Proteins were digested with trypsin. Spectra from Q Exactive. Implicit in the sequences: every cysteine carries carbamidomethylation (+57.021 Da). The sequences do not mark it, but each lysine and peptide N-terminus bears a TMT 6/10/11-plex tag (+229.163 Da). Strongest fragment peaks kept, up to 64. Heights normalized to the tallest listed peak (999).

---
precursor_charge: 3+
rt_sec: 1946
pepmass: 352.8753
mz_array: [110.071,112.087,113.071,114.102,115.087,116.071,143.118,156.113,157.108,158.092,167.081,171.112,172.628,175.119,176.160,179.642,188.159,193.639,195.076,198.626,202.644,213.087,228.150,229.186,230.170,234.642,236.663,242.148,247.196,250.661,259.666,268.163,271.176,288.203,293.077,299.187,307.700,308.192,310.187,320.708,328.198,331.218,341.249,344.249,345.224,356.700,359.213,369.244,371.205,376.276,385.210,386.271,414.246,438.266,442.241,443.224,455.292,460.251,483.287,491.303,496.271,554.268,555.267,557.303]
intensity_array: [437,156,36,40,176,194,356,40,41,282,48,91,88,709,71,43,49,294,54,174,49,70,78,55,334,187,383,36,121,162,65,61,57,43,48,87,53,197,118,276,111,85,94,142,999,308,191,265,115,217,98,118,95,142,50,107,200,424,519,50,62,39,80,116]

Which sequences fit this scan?
RNPN(+0.98)GIR - 99%

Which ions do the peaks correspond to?
| m/z | ion |
|---|---|
| 345.224 | y3+ |
| 175.119 | y1+ |
| 483.287 | b2-NH3+ |
| 460.251 | y4+ |
| 143.118 | int GI-CO |
| 230.170 | tag ion |
| 356.700 | b4++ |
| 193.639 | b1++ |
| 158.092 | y1-NH3+ |
| 250.661 | b2++ |
| 112.087 | immonium R-NH3 |
| 386.271 | b1+ |
| 557.303 | y5+ |
| 328.198 | y3-NH3+ |
| 443.224 | y4-NH3+ |
| 385.210 | b5++ |
| 171.112 | int GI |
| 299.187 | b3++ |
| 213.087 | int PN(+0.98) |
| 271.176 | y2-NH3+ |
| 442.241 | y4-H2O+ |
| 288.203 | y2+ |
| 157.108 | y1-H2O+ |
| 242.148 | b2-NH3++ |

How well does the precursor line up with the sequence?
The computed m/z is 352.8752; the error is therefore +0.2 ppm.

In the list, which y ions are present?
y1, y2, y3, y4 and y5.

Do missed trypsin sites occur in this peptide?
The enzyme failed to cut after R1, giving a count of 1.

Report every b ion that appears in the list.
b1, b2, b3, b4 and b5.